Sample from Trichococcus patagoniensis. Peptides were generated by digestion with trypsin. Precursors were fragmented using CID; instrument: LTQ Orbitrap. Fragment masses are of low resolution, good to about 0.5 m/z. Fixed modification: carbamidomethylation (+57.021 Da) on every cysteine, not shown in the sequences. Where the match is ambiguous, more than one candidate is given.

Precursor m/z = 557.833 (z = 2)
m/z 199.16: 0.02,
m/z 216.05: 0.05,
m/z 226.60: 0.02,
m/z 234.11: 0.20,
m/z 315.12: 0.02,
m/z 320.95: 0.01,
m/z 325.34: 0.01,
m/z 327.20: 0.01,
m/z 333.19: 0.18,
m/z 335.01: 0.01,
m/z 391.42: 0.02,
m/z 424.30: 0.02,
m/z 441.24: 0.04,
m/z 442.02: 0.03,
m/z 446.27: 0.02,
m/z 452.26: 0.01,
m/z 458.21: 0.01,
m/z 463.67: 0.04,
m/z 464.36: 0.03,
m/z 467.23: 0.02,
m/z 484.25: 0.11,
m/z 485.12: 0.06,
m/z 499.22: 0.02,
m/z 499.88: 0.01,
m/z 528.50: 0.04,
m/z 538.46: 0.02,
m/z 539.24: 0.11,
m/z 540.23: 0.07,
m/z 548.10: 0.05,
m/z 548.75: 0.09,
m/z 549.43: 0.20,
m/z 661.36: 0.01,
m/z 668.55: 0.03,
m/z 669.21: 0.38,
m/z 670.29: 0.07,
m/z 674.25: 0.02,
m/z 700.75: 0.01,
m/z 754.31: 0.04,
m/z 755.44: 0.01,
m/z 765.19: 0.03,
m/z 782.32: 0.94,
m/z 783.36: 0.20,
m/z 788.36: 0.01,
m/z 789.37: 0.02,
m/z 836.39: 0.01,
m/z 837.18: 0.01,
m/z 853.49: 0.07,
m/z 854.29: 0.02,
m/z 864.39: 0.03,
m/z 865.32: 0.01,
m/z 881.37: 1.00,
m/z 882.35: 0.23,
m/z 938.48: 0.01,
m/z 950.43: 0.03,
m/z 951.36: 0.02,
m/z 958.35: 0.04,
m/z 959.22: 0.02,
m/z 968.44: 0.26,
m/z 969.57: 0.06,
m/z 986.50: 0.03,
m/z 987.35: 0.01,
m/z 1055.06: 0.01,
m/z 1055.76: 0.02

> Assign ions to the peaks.
234.11 y(2) +SK, 333.19 y(3) +V, 446.27 y(4) +I, 958.35 y(9), 441.24 b(4), 669.21 b(6) +DI, 782.32 b(7) +I, 881.37 b(8) +V, 968.44 b(9) +S, 216.05 y(2)-H2O, 539.24 b(5)-NH3, 765.19 b(7)-NH3, 864.39 b(8)-NH3, 950.43 b(9)-H2O, 754.31 a(7), 853.49 a(8), 548.75 parent-H2O(2+), 670.29 b(6) iso1, 783.36 b(7) iso1, 865.32 b(8)-NH3 iso1, 882.35 b(8) iso1, 959.22 y(9) iso1, 969.57 b(9) iso1

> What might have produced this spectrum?
RAVNDIIVSK (99%)

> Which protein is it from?
Aldehyde-alcohol dehydrogenase (C8U37_1337, A0A2T5I843), residues 241 to 250.

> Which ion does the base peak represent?
The identity of the m/z 881.37 peak is b(8): the first 8 residues (RAVNDIIV), charge 1+.

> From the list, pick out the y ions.
y2, y3, y4 and y9.